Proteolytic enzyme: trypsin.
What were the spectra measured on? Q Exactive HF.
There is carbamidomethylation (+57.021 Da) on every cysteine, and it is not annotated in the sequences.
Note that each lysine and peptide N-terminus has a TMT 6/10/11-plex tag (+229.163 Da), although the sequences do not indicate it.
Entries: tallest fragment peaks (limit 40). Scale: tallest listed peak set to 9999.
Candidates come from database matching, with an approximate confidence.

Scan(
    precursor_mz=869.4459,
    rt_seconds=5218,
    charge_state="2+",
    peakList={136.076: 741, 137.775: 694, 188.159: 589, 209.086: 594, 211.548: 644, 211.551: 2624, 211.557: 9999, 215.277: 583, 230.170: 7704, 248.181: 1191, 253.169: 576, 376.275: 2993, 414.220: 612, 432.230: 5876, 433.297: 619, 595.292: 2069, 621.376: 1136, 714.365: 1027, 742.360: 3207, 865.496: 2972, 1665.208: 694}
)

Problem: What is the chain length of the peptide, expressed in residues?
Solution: Length: 11 residues.

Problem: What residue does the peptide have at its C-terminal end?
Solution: Lysine, K.

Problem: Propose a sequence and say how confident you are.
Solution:
1) SDYFMPFSTGK	confident

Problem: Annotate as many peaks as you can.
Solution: [(376.275, "y1"), (433.297, "y2"), (621.376, "y4"), (865.496, "y6"), (432.230, "b2"), (595.292, "b3"), (742.360, "b4"), (414.220, "b2-H2O"), (714.365, "a4"), (136.076, "imm. Y"), (230.170, "intact tag")]

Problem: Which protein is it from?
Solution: Cytochrome P450 2C50 (Cyp2c50, Q91X77), residues 422 to 432; it is shared, with other genes numbering 2.

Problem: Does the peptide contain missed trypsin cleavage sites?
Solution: None were missed.